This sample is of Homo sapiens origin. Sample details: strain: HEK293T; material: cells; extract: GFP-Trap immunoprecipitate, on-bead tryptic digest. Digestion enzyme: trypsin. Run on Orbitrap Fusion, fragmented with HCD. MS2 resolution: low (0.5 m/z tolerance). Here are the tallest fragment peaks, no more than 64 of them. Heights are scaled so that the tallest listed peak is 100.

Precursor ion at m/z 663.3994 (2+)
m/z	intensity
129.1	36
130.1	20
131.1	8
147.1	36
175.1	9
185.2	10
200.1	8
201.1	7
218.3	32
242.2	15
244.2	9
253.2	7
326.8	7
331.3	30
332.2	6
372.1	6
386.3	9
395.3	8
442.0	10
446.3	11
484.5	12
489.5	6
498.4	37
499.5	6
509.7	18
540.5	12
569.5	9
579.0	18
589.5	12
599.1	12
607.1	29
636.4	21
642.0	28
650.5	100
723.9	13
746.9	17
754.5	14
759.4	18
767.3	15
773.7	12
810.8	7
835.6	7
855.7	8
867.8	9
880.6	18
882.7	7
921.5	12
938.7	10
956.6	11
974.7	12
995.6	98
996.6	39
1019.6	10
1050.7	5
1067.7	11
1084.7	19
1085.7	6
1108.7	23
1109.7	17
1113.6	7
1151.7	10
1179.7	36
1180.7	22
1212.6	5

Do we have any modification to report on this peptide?
No modification to report.

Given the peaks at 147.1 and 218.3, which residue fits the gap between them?
Gap of 71.2 observed, consistent with residue mass 71.0 for alanine (A).

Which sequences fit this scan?
IQQQRLLDIAK [confident, 99%]

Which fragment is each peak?
y1 (147.1), y2 (218.3), y3 (331.3), y4 (446.3), y8 (956.6), y9 (1084.7), y10 (1212.6), y10^2 (607.1), b2 (242.2), b7 (880.6), b8 (995.6), b9 (1108.7), b10 (1179.7), y1-H2O (129.1), y2-H2O (200.1), y8-H2O (938.7), y9-NH3 (1067.7), b5-H2O (636.4), b4 or b8^2 (498.4), b8 isotope (996.6), y9 isotope (1085.7), b9 isotope (1109.7), b10 isotope (1180.7)

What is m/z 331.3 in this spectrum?
m/z: 331.3 | Ion: y3 | Description: the last 3 residues (IAK), charge 1+

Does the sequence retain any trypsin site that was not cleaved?
The missed-cleavage count is 1, with no cut after R5.